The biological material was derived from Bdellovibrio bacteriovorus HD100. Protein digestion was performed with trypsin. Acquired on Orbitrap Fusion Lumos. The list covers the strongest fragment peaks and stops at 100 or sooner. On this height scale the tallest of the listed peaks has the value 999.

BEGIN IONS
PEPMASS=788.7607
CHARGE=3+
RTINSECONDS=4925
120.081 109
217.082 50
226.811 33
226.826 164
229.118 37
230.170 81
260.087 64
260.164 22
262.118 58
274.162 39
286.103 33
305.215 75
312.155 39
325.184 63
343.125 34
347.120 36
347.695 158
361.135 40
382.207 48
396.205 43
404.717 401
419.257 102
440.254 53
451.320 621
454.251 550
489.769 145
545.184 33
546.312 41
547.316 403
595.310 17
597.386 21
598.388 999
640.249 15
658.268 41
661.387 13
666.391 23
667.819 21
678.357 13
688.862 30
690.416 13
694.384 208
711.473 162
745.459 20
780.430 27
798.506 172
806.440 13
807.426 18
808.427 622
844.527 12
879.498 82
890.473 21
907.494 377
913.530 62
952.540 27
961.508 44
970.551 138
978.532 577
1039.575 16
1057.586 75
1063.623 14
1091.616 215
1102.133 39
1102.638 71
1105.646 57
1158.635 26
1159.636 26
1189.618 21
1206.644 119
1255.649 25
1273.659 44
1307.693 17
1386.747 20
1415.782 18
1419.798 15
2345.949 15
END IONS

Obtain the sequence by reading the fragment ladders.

Precursor (3+) at m/z 788.7607: neutral mass 2363.260 Da.

y series | from C-terminus | start H2O + H+ (19.018):
y1 451.320: +432.302 = K(+304.21)
y2 598.388: +147.068 = F
y3 711.473: +113.085 = L/I
y4 798.506: +87.033 = S
y5 913.530: +115.024 = D
y6 970.551: +57.021 = G
y7 1057.586: +87.035 = S
y8 1158.635: +101.049 = T
y9 1273.659: +115.024 = D
y10 1386.747: +113.088 = L/I
From the end of the y ladder to the whole peptide (MH+): 977.52 = residues not identified by this step

b-ion ladder, read starting at the N-terminus, from a single proton (1.007):
b1 419.257: +418.250 = N with the terminal +304.21
b2 547.316: +128.059 = Q
b3 694.384: +147.068 = F
b4 808.427: +114.043 = N
b5 907.494: +99.067 = V
b6 978.532: +71.038 = A
b7 1091.616: +113.084 = L/I
b8 1206.644: +115.028 = D
b9 1307.693: +101.049 = T

The match is the peptide (tmtpro)-NQFNVAIDTSGDSLFK(tmtpro). Its calculated mass is 2363.262 Da. The ladders do not distinguish L from I.

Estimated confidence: 99%
Fragment annotation: 120.081: imm F, 217.082: int DT, 229.118: int ID, 260.087: int SGD, 262.118: int FN, 305.215: tag ion, 347.120: int SGDS, 361.135: int DTSG, 419.257: b(1), 451.320: y(1), 547.316: b(2), 598.388: y(2), 666.391: a(3), 694.384: b(3), 711.473: y(3), 780.430: a(4), 798.506: y(4), 808.427: b(4), 879.498: a(5), 890.473: b(5)-NH3, 907.494: b(5), 913.530: y(5), 952.540: y(6)-H2O, 961.508: b(6)-NH3, 970.551: y(6), 978.532: b(6), 1039.575: y(7)-H2O, 1057.586: y(7), 1063.623: a(7), 1091.616: b(7), 1158.635: y(8), 1159.636: y(8) isotope, 1189.618: b(8)-NH3, 1206.644: b(8), 1255.649: y(9)-H2O, 1273.659: y(9), 1307.693: b(9), 1386.747: y(10)